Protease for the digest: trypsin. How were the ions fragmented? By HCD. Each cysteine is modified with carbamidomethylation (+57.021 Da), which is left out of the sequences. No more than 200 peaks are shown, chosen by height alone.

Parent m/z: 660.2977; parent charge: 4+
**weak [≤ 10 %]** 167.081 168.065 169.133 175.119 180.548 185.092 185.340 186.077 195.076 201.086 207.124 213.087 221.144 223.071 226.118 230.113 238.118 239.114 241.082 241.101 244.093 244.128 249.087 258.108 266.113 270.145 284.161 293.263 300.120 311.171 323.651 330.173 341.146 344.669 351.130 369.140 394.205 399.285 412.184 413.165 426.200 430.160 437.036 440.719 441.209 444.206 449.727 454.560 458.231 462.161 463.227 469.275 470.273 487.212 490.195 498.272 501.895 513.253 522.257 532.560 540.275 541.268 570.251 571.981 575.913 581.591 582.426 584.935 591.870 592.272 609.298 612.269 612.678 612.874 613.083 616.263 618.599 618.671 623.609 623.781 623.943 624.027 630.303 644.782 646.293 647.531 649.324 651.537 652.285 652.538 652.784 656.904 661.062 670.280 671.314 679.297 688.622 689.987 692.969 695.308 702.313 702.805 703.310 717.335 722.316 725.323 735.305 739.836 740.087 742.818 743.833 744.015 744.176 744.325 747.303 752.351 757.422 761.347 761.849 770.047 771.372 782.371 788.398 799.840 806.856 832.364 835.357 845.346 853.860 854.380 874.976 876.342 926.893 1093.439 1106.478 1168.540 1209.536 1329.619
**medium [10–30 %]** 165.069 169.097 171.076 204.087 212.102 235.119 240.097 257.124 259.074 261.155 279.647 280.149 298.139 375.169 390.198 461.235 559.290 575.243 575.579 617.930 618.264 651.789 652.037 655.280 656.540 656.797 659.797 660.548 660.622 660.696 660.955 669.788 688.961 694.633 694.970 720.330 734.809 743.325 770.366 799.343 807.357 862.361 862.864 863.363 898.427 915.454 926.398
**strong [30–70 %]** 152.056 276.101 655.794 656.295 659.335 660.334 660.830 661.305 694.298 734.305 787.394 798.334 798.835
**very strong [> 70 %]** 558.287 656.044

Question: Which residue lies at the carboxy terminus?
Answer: It is lysine (K).

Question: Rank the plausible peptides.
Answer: M(+15.99)QVDQEEPHVEEQQQQTPAENK (99%)

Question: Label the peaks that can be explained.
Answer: 169.10 int PA; 201.09 int AE; 207.12 int PH-CO; 212.10 b2-CH4SO; 230.11 int QT; 235.12 int PH; 240.10 int QE-H2O; 241.10 int QE-H2O isotope; 244.09 int DQ; 244.13 y2-NH3; 257.12 int QQ; 258.11 int QE; 259.07 b2-NH3; 261.16 y2; 270.15 int TPA; 276.10 b2; 279.65 y5^2+; 280.15 y5^2+ isotope; 298.14 int PAE; 311.17 b3-CH4SO; 330.17 y6^2+; 375.17 b3; 390.20 y3; 394.21 y7^2+; 412.18 int PAEN; 426.20 b4-CH4SO; 444.21 y4-NH3; 458.23 y8^2+; 461.24 y4; 463.23 int EPHV; 490.20 b4; 513.25 y9-H2O^2+; 522.26 y9^2+; 540.28 y5-H2O; 558.29 y5; 559.29 y5 isotope; 592.27 int PHVEE; 655.79 precursor-H2O^4+; 656.04 precursor-NH3^4+; 656.30 precursor-NH3^4+ isotope; 656.54 precursor-NH3^4+ 2nd isotope; 656.80 precursor-NH3^4+ 3rd isotope; 669.79 b11^2+; 720.33 int PHVEEQ; 734.31 b12^2+; 734.81 b12^2+ isotope; 735.31 b12^2+ 2nd isotope; 747.30 b6; 770.37 y7-NH3; 771.37 y7-NH3 isotope; 787.39 y7; 788.40 y7 isotope; 798.33 b13^2+; 798.84 b13^2+ isotope; 799.34 b13^2+ 2nd isotope; 799.84 b13^2+ 3rd isotope; 862.36 b14^2+; 862.86 b14^2+ isotope; 863.36 b14^2+ 2nd isotope; 876.34 b7; 898.43 y8-NH3; 915.45 y8; 926.40 b15^2+; 926.89 b15^2+ isotope

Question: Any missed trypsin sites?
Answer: No site was missed.

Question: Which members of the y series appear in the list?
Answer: y2, y3, y4, y5, y6, y7, y8 and y9.

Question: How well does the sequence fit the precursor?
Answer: The expected m/z is 660.2976, making the error +0.2 ppm.